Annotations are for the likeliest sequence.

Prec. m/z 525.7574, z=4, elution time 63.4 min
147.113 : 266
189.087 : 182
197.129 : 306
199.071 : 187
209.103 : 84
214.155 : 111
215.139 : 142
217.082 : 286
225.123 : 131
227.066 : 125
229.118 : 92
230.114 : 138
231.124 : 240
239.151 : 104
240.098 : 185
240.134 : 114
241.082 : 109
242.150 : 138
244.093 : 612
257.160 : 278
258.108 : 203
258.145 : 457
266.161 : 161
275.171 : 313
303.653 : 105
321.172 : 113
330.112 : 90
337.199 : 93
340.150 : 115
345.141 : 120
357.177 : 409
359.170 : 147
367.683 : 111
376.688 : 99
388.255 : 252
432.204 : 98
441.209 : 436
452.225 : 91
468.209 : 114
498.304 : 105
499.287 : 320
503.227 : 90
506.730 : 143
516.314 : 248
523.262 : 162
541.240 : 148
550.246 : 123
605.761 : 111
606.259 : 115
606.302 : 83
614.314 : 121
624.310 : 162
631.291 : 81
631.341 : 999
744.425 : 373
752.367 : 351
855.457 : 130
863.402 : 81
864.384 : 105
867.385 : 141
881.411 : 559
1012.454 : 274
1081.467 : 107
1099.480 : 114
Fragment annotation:
606.259 → b13-NH3^2
First choice: HSSGR(+6)GQHSSGSGQSPGHGQR(+6), probability 0.40
Neutral mass: 2099.000 Da

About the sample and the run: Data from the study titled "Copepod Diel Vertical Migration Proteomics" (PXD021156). Organism(s): Pleuromamma xiphias. The sample: material: whole body (single copepod); setting: open ocean, subtropical Atlantic, plankton tow. Protease for the digest: trypsin. How were the spectra acquired? On Q Exactive, using HCD.